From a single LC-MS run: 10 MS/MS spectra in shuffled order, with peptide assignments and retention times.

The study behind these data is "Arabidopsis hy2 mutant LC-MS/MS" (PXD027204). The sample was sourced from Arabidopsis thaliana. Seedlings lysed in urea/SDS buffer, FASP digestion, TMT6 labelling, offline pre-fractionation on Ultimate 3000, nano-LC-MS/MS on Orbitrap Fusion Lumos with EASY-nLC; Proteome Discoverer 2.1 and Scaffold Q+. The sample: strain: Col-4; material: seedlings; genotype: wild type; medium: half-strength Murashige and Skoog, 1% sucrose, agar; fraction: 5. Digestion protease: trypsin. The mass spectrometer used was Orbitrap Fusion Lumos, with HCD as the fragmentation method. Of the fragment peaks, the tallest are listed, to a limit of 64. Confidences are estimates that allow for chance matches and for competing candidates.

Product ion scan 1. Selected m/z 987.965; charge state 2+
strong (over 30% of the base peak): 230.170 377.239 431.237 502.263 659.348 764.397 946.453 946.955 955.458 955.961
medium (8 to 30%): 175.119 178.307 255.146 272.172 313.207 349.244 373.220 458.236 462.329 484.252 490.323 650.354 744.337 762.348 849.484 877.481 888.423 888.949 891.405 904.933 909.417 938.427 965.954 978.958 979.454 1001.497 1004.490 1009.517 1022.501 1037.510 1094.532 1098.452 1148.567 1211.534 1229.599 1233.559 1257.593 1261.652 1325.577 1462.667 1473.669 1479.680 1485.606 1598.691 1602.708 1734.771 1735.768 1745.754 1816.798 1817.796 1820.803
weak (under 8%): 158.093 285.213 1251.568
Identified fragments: 175.119 (y1 +R); 272.172 (y2 +P); 373.220 (y3 +T); 502.263 (y4 +E); 938.427 (y8); 1098.452 (y9 +C(cam)); 1211.534 (y10 +L); 1325.577 (y11 +N); 1485.606 (y12 +C(cam)); 1598.691 (y13 +I); 377.239 (b1 +(tmt)-F); 490.323 (b2 +I); 650.354 (b3 +C(cam)); 764.397 (b4 +N); 877.481 (b5 +L); 1037.510 (b6 +C(cam)); 1094.532 (b7 +G); 1257.593 (b8 +Y); 1473.669 (b10 +TD); 1602.708 (b11 +E); 158.093 (y1-NH3); 255.146 (y2-NH3); 484.252 (y4-H2O); 349.244 (a1); 462.329 (a2); 849.484 (a5); 1009.517 (a6); 1229.599 (a8); 978.958 (p-H2O++); 979.454 (p-NH3++); 230.170 (whole tag)
Proposed peptides:
* (tmt)-FIC(cam)NLC(cam)GYTDETPR (prob. 99%)
tR = 80.7 min

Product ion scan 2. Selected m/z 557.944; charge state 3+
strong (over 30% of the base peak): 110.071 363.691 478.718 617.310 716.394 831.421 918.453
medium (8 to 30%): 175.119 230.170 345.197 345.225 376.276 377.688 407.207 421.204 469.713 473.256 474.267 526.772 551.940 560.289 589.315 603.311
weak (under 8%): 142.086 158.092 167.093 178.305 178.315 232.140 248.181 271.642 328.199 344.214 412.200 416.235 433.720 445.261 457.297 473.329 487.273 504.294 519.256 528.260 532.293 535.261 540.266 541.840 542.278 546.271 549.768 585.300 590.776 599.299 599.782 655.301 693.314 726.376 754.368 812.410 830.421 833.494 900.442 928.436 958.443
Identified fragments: 175.119 (y1 +R); 345.225 (y3 +GI); 474.267 (y4 +E); 603.311 (y5 +E); 716.394 (y6 +L); 831.421 (y7 +D); 918.453 (y8 +S); 528.260 (y9++ +H); 345.197 (b1 +(tmt)-D); 473.256 (b2 +Q); 560.289 (b3 +S); 617.310 (b4 +G); 754.368 (b5 +H); 377.688 (b5++); 421.204 (b6++ +S); 478.718 (b7++ +D); 535.261 (b8++ +L); 599.782 (b9++ +E); 158.092 (y1-NH3); 328.199 (y3-NH3); 585.300 (y5-H2O); 407.207 (y7-H2O++); 900.442 (y8-H2O); 519.256 (y9-H2O++); 542.278 (b3-H2O); 599.299 (b4-H2O); 412.200 (b6-H2O++); 469.713 (b7-H2O++); 590.776 (b9-H2O++); 655.301 (b10-H2O++); 445.261 (a2); 532.293 (a3); 589.315 (a4); 726.376 (a5); 551.940 (p-H2O+++); 110.071 (H immonium); 230.170 (whole tag)
Proposed peptides:
* (tmt)-DQSGHSDLEEGIR (prob. 99%)
tR = 25.4 min

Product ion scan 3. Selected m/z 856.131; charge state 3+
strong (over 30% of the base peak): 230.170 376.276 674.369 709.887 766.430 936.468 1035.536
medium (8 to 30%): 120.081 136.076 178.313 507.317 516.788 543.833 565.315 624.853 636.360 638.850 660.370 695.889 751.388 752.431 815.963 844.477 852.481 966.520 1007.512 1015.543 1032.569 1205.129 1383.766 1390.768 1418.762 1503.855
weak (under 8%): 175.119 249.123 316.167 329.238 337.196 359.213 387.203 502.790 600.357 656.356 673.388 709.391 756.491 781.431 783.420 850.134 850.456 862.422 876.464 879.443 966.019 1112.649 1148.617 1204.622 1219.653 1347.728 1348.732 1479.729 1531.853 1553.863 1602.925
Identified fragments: 376.276 (y1 +K(tmt)); 507.317 (y2 +M); 636.360 (y3 +E); 751.388 (y4 +D); 879.443 (y5 +Q); 936.468 (y6 +G); 1035.536 (y7 +V); 1148.617 (y8 +I); 1219.653 (y9 +A); 359.213 (b1 +(tmt)-E); 673.388 (b4 +SAR); 337.196 (b4++); 1032.569 (b7 +PVY); 516.788 (b7++); 565.315 (b8++ +P); 638.850 (b9++ +F); 1347.728 (b10 +A); 674.369 (b10++); 1418.762 (b11 +A); 709.887 (b11++); 1531.853 (b12 +I); 766.430 (b12++); 815.963 (b13++ +V); 844.477 (b14++ +G); 966.019 (b16++ +QD); 862.422 (y5-NH3); 656.356 (b4-NH3); 752.431 (b5-H2O); 852.481 (b6-NH3); 1015.543 (b7-NH3); 1390.768 (a11); 1503.855 (a12); 850.134 (p-H2O+++); 850.456 (p-NH3+++); 316.167 (int(PFA)); 387.203 (int(PFAA)); 120.081 (F immonium); 136.076 (Y immonium); 230.170 (whole tag); 966.520 (b16++ M+1); 1348.732 (b10 M+1)
Proposed peptides:
* (tmt)-ESARPVYPFAAIVGQDEMK(tmt) (prob. 99%)
tR = 89.6 min

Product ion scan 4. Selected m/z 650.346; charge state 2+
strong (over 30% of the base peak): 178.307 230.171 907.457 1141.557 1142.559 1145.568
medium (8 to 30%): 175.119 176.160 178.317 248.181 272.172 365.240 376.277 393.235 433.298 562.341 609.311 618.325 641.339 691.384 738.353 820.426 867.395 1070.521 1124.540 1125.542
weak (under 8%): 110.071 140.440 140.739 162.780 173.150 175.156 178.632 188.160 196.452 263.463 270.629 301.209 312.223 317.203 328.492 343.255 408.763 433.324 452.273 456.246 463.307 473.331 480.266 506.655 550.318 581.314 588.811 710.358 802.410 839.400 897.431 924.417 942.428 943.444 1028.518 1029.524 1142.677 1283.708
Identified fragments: 376.277 (y1 +K(tmt)); 433.298 (y2 +G); 562.341 (y3 +E); 691.384 (y4 +E); 820.426 (y5 +E); 907.457 (y6 +S); 393.235 (b1 +(tmt)-Y); 480.266 (b2 +S); 609.311 (b3 +E); 738.353 (b4 +E); 867.395 (b5 +E); 924.417 (b6 +G); 802.410 (y5-H2O); 365.240 (a1); 452.273 (a2); 581.314 (a3); 710.358 (a4); 839.400 (a5); 641.339 (p-H2O++); 230.171 (whole tag)
Proposed peptides:
* (tmt)-YSEEEGK(tmt) (prob. 99%)
tR = 24.8 min

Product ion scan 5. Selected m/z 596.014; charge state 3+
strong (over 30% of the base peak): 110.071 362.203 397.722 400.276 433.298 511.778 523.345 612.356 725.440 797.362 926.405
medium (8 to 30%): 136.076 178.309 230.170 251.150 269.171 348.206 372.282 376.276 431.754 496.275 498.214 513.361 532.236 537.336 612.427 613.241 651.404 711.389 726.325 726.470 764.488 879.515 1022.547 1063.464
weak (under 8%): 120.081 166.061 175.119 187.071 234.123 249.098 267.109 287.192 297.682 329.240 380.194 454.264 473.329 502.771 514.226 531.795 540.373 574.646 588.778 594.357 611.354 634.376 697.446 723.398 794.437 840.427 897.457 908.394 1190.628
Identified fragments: 376.276 (y1 +K(tmt)); 523.345 (y2 +F); 651.404 (y3 +Q); 764.488 (y4 +L); 879.515 (y5 +D); 287.192 (b1 +(tmt)-G); 400.276 (b2 +I); 537.336 (b3 +H); 269.171 (b3++); 594.357 (b4 +G); 297.682 (b4++); 723.398 (b5 +E); 362.203 (b5++); 794.437 (b6 +A); 397.722 (b6++); 454.264 (b7++ +L); 1022.547 (b8 +D); 511.778 (b8++); 634.376 (y3-NH3); 502.771 (b8-H2O++); 372.282 (a2); 187.071 (int(GE)); 251.150 (int(IH)); 110.071 (H immonium); 120.081 (F immonium); 230.170 (whole tag)
Proposed peptides:
* (tmt)-GIHGEALDLQFK(tmt) (prob. 99%)
Probably mixed in: (tmt)-VALVNYGEDYGK(tmt) (3+, m/z 596.00): 433.298 (y2); 513.361 (b3); 612.427 (b4); 711.389 (y4); 726.470 (b5); 840.427 (y5); 897.457 (y6); 1190.628 (b9)
tR = 73.1 min

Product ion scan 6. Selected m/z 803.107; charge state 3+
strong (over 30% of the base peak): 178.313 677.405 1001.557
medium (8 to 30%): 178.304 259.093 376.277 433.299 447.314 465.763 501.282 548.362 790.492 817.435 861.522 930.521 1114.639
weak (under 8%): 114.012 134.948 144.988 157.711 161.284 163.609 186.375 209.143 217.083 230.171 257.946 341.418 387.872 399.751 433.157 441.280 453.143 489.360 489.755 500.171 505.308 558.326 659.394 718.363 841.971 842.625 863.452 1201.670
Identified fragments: 376.277 (y1 +K(tmt)); 447.314 (y2 +A); 548.362 (y3 +T); 677.405 (y4 +E); 790.492 (y5 +I); 861.522 (y6 +A); 718.363 (b4); 817.435 (b5 +V); 930.521 (b6 +I); 1001.557 (b7 +A); 1114.639 (b8 +I); 1201.670 (b9 +S); 659.394 (y4-H2O); 217.083 (int(SE)); 259.093 (int(EE)); 433.157 (int(SSEE)); 230.171 (whole tag)
Proposed peptides:
* (tmt)-IMDEVIAISSEEAIETAK(tmt) (prob. 99%)
tR = 110.5 min

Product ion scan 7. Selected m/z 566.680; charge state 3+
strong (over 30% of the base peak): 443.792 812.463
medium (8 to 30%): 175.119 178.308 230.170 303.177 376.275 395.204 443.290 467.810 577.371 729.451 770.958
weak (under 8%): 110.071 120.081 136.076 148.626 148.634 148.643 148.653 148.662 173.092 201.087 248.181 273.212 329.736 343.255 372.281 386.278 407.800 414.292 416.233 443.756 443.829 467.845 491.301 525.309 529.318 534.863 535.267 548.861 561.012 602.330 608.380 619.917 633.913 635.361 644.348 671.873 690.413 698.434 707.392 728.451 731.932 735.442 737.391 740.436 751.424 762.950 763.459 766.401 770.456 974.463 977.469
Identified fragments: 175.119 (y1 +R); 303.177 (y2 +Q); 602.330 (y5 +GLE); 812.463 (y7 +PL); 329.736 (b2++ +(tmt)-AK(tmt)); 386.278 (b3++ +L); 443.792 (b4++ +D); 548.861 (b6++ +PL); 577.371 (b7++ +G); 633.913 (b8++ +L); 698.434 (b9++ +E); 690.413 (y10-H2O++); 273.212 (a1); 561.012 (p-NH3+++); 230.170 (whole tag)
Proposed peptides:
* (tmt)-AK(tmt)LDPLGLEQR (prob. 98%)
tR = 65.2 min

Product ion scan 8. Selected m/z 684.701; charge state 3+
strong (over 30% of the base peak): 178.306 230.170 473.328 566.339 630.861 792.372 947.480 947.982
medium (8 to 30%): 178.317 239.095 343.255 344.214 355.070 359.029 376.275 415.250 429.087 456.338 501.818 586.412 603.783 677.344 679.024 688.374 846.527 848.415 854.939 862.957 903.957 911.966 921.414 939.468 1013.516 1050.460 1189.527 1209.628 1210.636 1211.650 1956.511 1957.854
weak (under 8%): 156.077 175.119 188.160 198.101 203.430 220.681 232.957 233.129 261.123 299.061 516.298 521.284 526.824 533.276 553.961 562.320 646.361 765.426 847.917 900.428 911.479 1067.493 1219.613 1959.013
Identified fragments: 376.275 (y1 +K(tmt)); 473.328 (y2 +P); 586.412 (y3 +L); 846.527 (y5 +PY); 501.818 (y6++ +R); 566.339 (y7++ +E); 630.861 (y8++ +E); 688.374 (y9++ +D); 854.939 (y12++ +AFD); 344.214 (b1 +(tmt)-N); 415.250 (b2 +A); 562.320 (b3 +F); 677.344 (b4 +D); 792.372 (b5 +D); 921.414 (b6 +E); 1050.460 (b7 +E); 603.783 (b8++ +R); 1189.527 (b8-NH3); 679.024 (p-NH3+++); 233.129 (int(PY-CO)); 261.123 (int(PY)); 230.170 (whole tag)
Proposed peptides:
* (tmt)-NAFDDEERPYLPK(tmt) (prob. 99%)
tR = 63.1 min

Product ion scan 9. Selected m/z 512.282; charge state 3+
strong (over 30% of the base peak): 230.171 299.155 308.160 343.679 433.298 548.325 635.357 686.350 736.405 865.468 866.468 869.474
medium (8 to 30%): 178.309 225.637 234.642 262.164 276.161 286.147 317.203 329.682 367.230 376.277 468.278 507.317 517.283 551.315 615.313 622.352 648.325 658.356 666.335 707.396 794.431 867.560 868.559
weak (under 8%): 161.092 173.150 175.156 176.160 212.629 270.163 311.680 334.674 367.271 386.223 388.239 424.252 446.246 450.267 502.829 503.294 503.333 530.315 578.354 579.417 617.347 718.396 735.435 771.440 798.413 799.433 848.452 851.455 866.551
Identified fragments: 376.277 (y1 +K(tmt)); 433.298 (y2 +G); 548.325 (y3 +D); 635.357 (y4 +S); 736.405 (y5 +T); 367.230 (b1 +(tmt)-H); 468.278 (b2 +T); 234.642 (b2++); 615.313 (b3 +M(ox)); 308.160 (b3++); 686.350 (b4 +A); 343.679 (b4++); 799.433 (b5 +L); 530.315 (y3-H2O); 617.347 (y4-H2O); 718.396 (y5-H2O); 450.267 (b2-H2O); 225.637 (b2-H2O++); 551.315 (b3-CH4SO); 299.155 (b3-H2O++); 622.352 (b4-CH4SO); 334.674 (b4-H2O++); 735.435 (b5-CH4SO); 658.356 (a4); 771.440 (a5); 230.171 (whole tag)
Proposed peptides:
* (tmt)-HTM(ox)ALTSDGK(tmt) (prob. 99%)
tR = 18.8 min

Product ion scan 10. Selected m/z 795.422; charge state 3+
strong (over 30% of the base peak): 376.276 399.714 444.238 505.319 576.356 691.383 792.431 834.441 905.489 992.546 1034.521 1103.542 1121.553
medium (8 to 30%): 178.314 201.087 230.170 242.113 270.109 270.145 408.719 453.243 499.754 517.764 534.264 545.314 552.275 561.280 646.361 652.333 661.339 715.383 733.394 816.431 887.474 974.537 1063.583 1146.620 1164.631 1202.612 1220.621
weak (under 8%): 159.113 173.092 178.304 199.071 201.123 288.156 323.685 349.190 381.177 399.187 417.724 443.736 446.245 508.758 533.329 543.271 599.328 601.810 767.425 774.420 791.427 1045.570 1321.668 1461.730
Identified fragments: 376.276 (y1 +K(tmt)); 505.319 (y2 +E); 576.356 (y3 +A); 691.383 (y4 +D); 792.431 (y5 +T); 992.546 (y7 +SL); 1063.583 (y8 +A); 1164.631 (y9 +T); 446.245 (b2 +(tmt)-ES); 545.314 (b3 +V); 646.361 (b4 +T); 733.394 (b5 +S); 834.441 (b6 +T); 1034.521 (b8 +AE); 1121.553 (b9 +S); 1220.621 (b10 +V); 1321.668 (b11 +T); 774.420 (y5-H2O); 974.537 (y7-H2O); 1045.570 (y8-H2O); 1146.620 (y9-H2O); 715.383 (b5-H2O); 816.431 (b6-H2O); 887.474 (b7-H2O); 1103.542 (b9-H2O); 1202.612 (b10-H2O); 1461.730 (b13-H2O); 173.092 (int(TA)); 201.087 (int(AE)); 201.123 (int(VT)); 270.145 (int(SVT-H2O)); 288.156 (int(SVT)); 230.170 (whole tag)
Proposed peptides:
* (tmt)-ESVTSTAESVTASLTDAEK(tmt) (prob. 99%)
tR = 90.3 min